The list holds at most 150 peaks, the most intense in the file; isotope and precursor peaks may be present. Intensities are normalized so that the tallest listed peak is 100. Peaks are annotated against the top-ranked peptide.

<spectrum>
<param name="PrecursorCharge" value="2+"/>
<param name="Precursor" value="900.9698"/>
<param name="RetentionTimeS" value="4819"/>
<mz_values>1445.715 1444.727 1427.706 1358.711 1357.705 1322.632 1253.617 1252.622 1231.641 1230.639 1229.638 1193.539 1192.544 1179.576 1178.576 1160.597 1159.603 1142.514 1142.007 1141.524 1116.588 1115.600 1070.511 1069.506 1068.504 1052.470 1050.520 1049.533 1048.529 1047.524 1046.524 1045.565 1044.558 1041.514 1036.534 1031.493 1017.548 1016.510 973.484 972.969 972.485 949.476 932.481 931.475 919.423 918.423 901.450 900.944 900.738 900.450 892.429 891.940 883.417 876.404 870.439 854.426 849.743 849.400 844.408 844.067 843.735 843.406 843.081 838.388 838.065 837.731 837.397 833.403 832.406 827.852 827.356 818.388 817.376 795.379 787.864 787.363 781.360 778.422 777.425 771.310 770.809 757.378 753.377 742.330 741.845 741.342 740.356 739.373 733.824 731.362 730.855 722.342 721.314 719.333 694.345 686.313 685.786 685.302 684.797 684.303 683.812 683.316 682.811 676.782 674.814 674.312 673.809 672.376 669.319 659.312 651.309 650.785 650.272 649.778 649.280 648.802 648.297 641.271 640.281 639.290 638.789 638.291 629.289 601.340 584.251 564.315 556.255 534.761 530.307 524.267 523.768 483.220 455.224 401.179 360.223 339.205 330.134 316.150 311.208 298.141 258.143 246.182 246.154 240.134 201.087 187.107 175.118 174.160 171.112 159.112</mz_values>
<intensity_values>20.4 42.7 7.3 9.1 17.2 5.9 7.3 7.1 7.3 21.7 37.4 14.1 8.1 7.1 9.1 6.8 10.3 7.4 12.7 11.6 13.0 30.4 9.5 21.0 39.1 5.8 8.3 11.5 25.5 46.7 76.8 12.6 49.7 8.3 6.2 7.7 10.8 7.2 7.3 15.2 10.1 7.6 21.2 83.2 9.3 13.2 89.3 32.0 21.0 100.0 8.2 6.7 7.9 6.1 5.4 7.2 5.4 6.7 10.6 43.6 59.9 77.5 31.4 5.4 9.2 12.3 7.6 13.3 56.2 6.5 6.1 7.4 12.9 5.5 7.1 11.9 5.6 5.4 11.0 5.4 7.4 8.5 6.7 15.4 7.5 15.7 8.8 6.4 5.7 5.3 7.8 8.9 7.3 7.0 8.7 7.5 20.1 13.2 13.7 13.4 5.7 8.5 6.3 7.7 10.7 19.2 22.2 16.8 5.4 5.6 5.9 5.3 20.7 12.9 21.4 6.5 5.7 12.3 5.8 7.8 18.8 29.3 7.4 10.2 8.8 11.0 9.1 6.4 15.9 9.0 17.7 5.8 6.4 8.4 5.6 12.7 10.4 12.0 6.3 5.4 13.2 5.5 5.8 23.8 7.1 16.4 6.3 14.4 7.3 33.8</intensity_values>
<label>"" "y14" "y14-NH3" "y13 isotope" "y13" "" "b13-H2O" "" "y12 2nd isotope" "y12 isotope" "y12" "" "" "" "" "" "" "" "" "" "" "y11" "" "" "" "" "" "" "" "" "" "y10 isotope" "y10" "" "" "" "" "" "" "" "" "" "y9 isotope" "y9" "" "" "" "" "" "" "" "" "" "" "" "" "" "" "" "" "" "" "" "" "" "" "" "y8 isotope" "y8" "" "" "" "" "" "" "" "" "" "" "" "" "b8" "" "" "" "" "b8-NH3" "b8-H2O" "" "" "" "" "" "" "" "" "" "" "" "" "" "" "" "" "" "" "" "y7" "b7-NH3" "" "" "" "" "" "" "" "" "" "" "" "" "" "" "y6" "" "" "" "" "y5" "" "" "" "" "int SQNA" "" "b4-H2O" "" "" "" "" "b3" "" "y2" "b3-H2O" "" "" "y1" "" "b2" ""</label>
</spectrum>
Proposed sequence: VASVSQNAIVC(cam)AAGNIAR 99%
PTMs: carbamidomethylation on C11
Calculated monoisotopic mass: 1799.9312 Da
Error: -3.4 ppm
Share of listed intensity explained: 25%
Bond coverage: 14 of 17
From protein: Nuclear pore complex protein Nup155 (Nup155, A0A8C2N6I4)
Protein positions: 316-333
Neutral mass: 1799.925 Da

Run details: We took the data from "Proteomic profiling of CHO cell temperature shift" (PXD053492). The specimen is from Cricetulus griseus. The sample: strain: CHO-K1 (monoclonal antibody producing); material: cells; medium: SFM-II; treatment: temperature shift to 31 °C. The digestion used trypsin. The instrument was Orbitrap Eclipse, and the fragmentation method was HCD.